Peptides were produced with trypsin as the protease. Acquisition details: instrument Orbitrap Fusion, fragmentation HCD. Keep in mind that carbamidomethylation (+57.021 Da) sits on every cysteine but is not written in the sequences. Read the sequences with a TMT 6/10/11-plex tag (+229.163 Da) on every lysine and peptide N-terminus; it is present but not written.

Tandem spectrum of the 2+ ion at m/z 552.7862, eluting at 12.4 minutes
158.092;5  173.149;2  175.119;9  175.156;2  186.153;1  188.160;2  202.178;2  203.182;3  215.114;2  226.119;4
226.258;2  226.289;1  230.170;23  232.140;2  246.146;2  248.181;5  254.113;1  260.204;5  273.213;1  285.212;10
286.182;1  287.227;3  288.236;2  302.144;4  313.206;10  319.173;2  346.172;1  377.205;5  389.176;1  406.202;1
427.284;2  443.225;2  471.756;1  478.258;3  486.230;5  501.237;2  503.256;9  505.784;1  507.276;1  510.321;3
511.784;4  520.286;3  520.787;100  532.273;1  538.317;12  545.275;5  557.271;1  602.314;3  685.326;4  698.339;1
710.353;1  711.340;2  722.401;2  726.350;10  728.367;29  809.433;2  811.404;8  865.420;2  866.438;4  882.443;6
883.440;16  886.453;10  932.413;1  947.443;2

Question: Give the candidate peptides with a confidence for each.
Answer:
1. M[+15.9949]PQPSSGR - 0.99

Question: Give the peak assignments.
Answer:
y(1)-17	158.092
y(1)	175.119
y(2)-17	215.114
tag ion	230.170
y(2)	232.140
y(3)-17	302.144
y(3)	319.173
b(1)	377.205
y(4)-17	389.176
y(4)	406.202
y(5)-17	486.230
y(5)	503.256
prec-64^2	520.787
b(3)-64	538.317
b(3)	602.314
y(7)-18	710.353
y(7)-17	711.340
b(5)-64	722.401
y(7)	728.367
b(6)-64	809.433

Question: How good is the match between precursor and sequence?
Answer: Against the calculated m/z of 552.7871, the error is -1.6 ppm.

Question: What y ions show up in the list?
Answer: y1, y2, y3, y4, y5 and y7.

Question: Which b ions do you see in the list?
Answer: b1 and b3.